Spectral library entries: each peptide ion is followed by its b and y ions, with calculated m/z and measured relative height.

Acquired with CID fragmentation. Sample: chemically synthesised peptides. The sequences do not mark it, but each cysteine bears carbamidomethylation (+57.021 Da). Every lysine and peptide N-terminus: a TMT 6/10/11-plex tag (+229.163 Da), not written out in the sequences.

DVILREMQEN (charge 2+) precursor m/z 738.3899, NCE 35
345.197: 220 "b1+"
413.771: 40 "b5++"
444.266: 100 "b2+"
478.292: 100 "b6++"
521.202: 10 "y4+"
543.813: 50 "b7++"
557.350: 180 "b3+"
607.842: 310 "b8++"
650.245: 10 "y5+"
670.434: 130 "b4+"
672.363: 1000 "b9++"
806.346: 50 "y6+"
826.535: 30 "b5+"
919.430: 80 "y7+"
955.577: 30 "b6+"
1032.514: 80 "y8+"
1086.618: 50 "b7+"
1131.583: 140 "y9+"
1214.677: 30 "b8+"
1343.719: 10 "b9+"

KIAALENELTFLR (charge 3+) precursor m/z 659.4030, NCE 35
288.203: 30 "y2+"
294.218: 280 "b1++"
350.760: 400 "b2++"
386.278: 1000 "b3++"
421.797: 870 "b4++"
435.271: 110 "y3+"
478.339: 720 "b5++"
536.319: 220 "y4+"
542.860: 710 "b6++"
587.428: 120 "b1+"
599.882: 450 "b7++"
638.848: 40 "y11++"
649.403: 370 "y5+"
664.403: 760 "b8++"
700.512: 60 "b2+"
720.945: 550 "b9++"
771.549: 520 "b3+"
778.446: 170 "y6+"
842.586: 130 "b4+"
845.003: 130 "b11++"
892.489: 510 "y7+"
901.545: 200 "b12++"
955.670: 70 "b5+"
1021.531: 310 "y8+"
1084.713: 50 "b6+"
1134.615: 190 "y9+"
1198.756: 10 "b7+"
1205.652: 200 "y10+"
1276.690: 130 "y11+"
1389.774: 70 "y12+"

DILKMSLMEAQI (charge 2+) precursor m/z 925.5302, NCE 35
345.197: 100 "b1+"
458.281: 40 "b2+"
460.240: 10 "y4+"
571.365: 30 "b3+"
573.852: 70 "b6++"
591.281: 10 "y5+"
630.393: 200 "b7++"
640.351: 50 "y9++"
695.914: 220 "b8++"
696.893: 270 "y10++"
753.435: 30 "y11++"
760.435: 830 "b9++"
791.397: 10 "y7+"
795.954: 710 "b10++"
859.983: 1000 "b11++"
928.623: 10 "b4+"
1059.664: 30 "b5+"
1146.696: 30 "b6+"
1259.780: 70 "b7+"
1279.695: 40 "y9+"
1390.820: 60 "b8+"
1392.779: 60 "y10+"
1505.863: 40 "y11+"
1519.863: 30 "b9+"
1590.900: 70 "b10+"

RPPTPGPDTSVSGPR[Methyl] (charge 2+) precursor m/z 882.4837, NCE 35
343.209: 30 "y3+"
386.271: 410 "b1+"
430.241: 20 "y4+"
524.293: 110 "b8++"
529.309: 30 "y5+"
542.275: 20 "y11++"
574.817: 20 "b9++"
616.341: 30 "y6+"
618.333: 30 "b10++"
667.867: 70 "b11++"
681.424: 90 "b4+"
689.852: 220 "y14++"
711.383: 50 "b12++"
717.389: 960 "y7+"
739.894: 70 "b13++"
788.420: 110 "b14++"
832.416: 130 "y8+"
835.499: 80 "b6+"
929.469: 30 "y9+"
932.552: 20 "b7+"
986.490: 20 "y10+"
1047.578: 1000 "b8+"
1083.543: 240 "y11+"
1148.626: 20 "b9+"
1184.591: 50 "y12+"
1235.658: 20 "b10+"
1281.643: 10 "y13+"
1334.727: 100 "b11+"
1378.696: 820 "y14+"
1421.759: 50 "b12+"
1478.780: 70 "b13+"
1575.833: 50 "b14+"

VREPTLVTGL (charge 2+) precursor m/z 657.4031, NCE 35
189.123: 10 "y2+"
290.171: 90 "y3+"
329.239: 20 "b1+"
389.239: 60 "y4+"
406.745: 90 "b5++"
463.287: 490 "b6++"
485.340: 70 "b2+"
512.821: 1000 "b7++"
563.345: 990 "b8++"
591.856: 480 "b9++"
614.382: 130 "b3+"
700.424: 70 "y7+"
812.483: 60 "b5+"
829.467: 10 "y8+"
925.567: 280 "b6+"
985.568: 50 "y9+"
1024.635: 520 "b7+"
1125.683: 50 "b8+"
1182.704: 30 "b9+"

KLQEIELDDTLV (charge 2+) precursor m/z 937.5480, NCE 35
587.428: 40 "b1+"
600.374: 230 "b6++"
656.916: 160 "b7++"
700.512: 20 "b2+"
714.429: 400 "b8++"
771.943: 1000 "b9++"
804.399: 30 "y7+"
822.466: 520 "b10++"
828.571: 40 "b3+"
879.008: 530 "b11++"
957.613: 50 "b4+"
1070.697: 80 "b5+"
1199.740: 70 "b6+"
1312.824: 30 "b7+"
1427.851: 20 "b8+"
1542.878: 10 "b9+"

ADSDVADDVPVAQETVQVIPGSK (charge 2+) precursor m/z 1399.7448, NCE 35
416.234: 50 "b2+"
463.308: 20 "y2+"
520.329: 30 "y3+"
617.382: 1000 "y4+"
618.293: 410 "b4+"
717.362: 90 "b5+"
730.466: 240 "y5+"
788.399: 70 "b6+"
829.534: 70 "y6+"
903.426: 330 "b7+"
957.593: 110 "y7+"
1018.453: 730 "b8+"
1056.661: 40 "y8+"
1117.521: 580 "b9+"
1157.709: 70 "y9+"
1214.574: 20 "b10+"
1286.752: 80 "y10+"
1313.642: 120 "b11+"
1384.679: 40 "b12+"
1414.810: 20 "y11+"
1485.847: 90 "y12+"
1512.738: 50 "b13+"
1584.916: 10 "y13+"
1641.781: 70 "b14+"
1681.969: 340 "y14+"
1742.828: 40 "b15+"
1781.037: 150 "y15+"
1841.897: 100 "b16+"
1896.064: 110 "y16+"
1969.955: 70 "b17+"

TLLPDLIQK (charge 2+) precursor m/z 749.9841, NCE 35
331.218: 130 "b1+"
376.276: 90 "y1+"
444.302: 390 "b2+"
471.795: 10 "y6++"
504.334: 150 "y2+"
557.386: 730 "b3+"
617.418: 90 "y3+"
654.439: 10 "b4+"
730.502: 380 "y4+"
769.466: 310 "b5+"
845.529: 30 "y5+"
882.550: 70 "b6+"
942.582: 1000 "y6+"
995.634: 90 "b7+"
1055.666: 150 "y7+"
1123.692: 60 "b8+"
1168.750: 100 "y8+"